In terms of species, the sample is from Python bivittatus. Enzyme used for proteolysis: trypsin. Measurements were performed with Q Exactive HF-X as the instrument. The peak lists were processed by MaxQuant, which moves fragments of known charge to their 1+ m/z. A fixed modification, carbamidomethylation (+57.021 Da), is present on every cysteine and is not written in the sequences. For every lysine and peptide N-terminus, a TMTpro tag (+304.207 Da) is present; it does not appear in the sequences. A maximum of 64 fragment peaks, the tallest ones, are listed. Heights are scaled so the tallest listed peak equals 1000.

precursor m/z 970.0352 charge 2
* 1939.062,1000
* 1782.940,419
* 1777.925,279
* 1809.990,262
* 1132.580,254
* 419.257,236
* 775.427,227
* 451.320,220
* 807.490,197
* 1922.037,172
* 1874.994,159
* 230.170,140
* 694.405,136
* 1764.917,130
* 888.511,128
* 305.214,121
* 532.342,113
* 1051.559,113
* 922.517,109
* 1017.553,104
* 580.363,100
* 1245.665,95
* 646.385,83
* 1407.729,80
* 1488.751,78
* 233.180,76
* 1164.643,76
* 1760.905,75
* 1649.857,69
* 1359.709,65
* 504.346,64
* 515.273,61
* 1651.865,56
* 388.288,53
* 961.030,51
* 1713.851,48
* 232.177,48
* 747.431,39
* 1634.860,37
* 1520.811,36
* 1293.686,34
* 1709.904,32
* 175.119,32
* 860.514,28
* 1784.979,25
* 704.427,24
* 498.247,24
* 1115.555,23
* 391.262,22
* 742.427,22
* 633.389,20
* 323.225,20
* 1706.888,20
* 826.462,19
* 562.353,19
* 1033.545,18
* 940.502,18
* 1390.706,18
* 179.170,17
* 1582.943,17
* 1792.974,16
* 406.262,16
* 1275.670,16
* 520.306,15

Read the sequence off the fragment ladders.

With a charge of 2+, the precursor at m/z 970.0352 amounts to 1938.056 Da as a neutral molecule.

Reading from the C-terminal end, the y series starts at water plus a proton (19.018):
y1 451.320: +432.302 = K(+304.21)
y2 580.363: +129.043 = tentatively E
y3 694.405: +114.042 = N
y4 807.490: +113.085 = L/I
y5 922.517: +115.027 = D
y6 1051.559: +129.042 = E
y7 1164.643: +113.084 = L/I
y8 1293.686: +129.043 = E
y9 1407.729: +114.043 = N
y10 1520.811: +113.082 = L/I
Gap between the last y ion and the whole peptide (MH+): 418.25 = N with the terminal +304.21

Starting from a proton (1.007), the b series reads from the N-terminus:
b1 419.257: +418.250 = N with the terminal +304.21
b2 532.342: +113.085 = L/I
b3 646.385: +114.043 = N
b4 775.427: +129.042 = E
b5 888.511: +113.084 = L/I
b6 1017.553: +129.042 = E
b7 1132.580: +115.027 = D
b8 1245.665: +113.085 = L/I
b9 1359.709: +114.044 = N
b10 1488.751: +129.042 = tentatively E
MH+ minus water minus the last b ion: 432.30 = K(+304.21)

Partial sequence: NLNELEDLN<gap 129.042>K. L = Leu or Ile.

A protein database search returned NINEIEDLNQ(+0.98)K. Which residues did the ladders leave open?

129.042 Da is Q(+0.98), whose residues add up to 129.043.
Calculated mass 1938.056 Da; observed 1938.056 Da.

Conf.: near certain, 99%
Ion assignments: 451.320 = y1; 580.363 = y2; 694.405 = y3; 807.490 = y4; 922.517 = y5; 1051.559 = y6; 1164.643 = y7; 1293.686 = y8; 1407.729 = y9; 1520.811 = y10; 419.257 = b1; 532.342 = b2; 646.385 = b3; 775.427 = b4; 888.511 = b5; 1017.553 = b6; 1132.580 = b7; 1245.665 = b8; 1359.709 = b9; 1488.751 = b10; 562.353 = y2-H2O; 1033.545 = y6-H2O; 1275.670 = y8-H2O; 1390.706 = y9-NH3; 1115.555 = b7-NH3; 391.262 = a1; 504.346 = a2; 747.431 = a4; 860.514 = a5; 961.030 = p-H2O++; 1939.062 = p; 305.214 = cleaved tag